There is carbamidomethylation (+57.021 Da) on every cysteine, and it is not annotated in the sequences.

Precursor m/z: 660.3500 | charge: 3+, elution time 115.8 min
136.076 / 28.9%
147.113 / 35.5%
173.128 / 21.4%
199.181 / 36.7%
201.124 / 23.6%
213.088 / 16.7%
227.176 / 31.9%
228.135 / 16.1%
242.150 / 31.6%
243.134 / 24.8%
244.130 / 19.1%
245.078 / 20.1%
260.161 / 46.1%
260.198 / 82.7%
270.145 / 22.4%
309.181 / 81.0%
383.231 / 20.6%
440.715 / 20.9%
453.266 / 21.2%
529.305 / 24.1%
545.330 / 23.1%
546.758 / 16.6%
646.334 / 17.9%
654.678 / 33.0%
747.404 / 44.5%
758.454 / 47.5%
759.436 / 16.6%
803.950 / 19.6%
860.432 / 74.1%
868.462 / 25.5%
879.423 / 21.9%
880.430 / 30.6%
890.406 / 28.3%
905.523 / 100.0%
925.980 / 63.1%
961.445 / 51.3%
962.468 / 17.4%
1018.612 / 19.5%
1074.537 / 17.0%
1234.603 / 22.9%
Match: KDEISTTDAIFVQRDLK [very likely]
Formula: C86H143N23O30
Error: -4.5 ppm
Backbone bonds with an ion: 10 of 16
Species: Homo sapiens
Neutral mass: 1978.028 Da
Order taken from the database: S5-D8, V12-D15
Peak identities:
136.076 / 28.9% [?]
147.113 / 35.5% [y1]
173.128 / 21.4% [int(IS-CO)]
199.181 / 36.7% [?]
201.124 / 23.6% [int(IS)]
213.088 / 16.7% [?]
227.176 / 31.9% [?]
228.135 / 16.1% [int(VQ)]
242.150 / 31.6% [?]
243.134 / 24.8% [int(EI)]
244.130 / 19.1% [b2]
245.078 / 20.1% [int(DE)]
260.161 / 46.1% [?]
260.198 / 82.7% [y2]
270.145 / 22.4% [?]
309.181 / 81.0% [?]
383.231 / 20.6% [?]
440.715 / 20.9% [?]
453.266 / 21.2% [y7(2+)]
529.305 / 24.1% [?]
545.330 / 23.1% [y9(2+)]
546.758 / 16.6% [?]
646.334 / 17.9% [?]
654.678 / 33.0% [prec-NH3(3+)]
747.404 / 44.5% [y13(2+)]
758.454 / 47.5% [y6]
759.436 / 16.6% [?]
803.950 / 19.6% [y14(2+)]
860.432 / 74.1% [b15(2+)]
868.462 / 25.5% [y15(2+)]
879.423 / 21.9% [?]
880.430 / 30.6% [?]
890.406 / 28.3% [b8]
905.523 / 100.0% [y7]
925.980 / 63.1% [y16(2+)]
961.445 / 51.3% [b9]
962.468 / 17.4% [?]
1018.612 / 19.5% [y8]
1074.537 / 17.0% [b10]
1234.603 / 22.9% [?]

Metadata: This sample is of Homo sapiens origin. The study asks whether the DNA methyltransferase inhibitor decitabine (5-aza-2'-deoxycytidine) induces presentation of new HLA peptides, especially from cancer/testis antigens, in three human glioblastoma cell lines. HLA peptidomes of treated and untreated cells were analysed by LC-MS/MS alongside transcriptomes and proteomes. Sample details: material: glioblastoma cell line cells. Tandem mass spectra were obtained by HCD.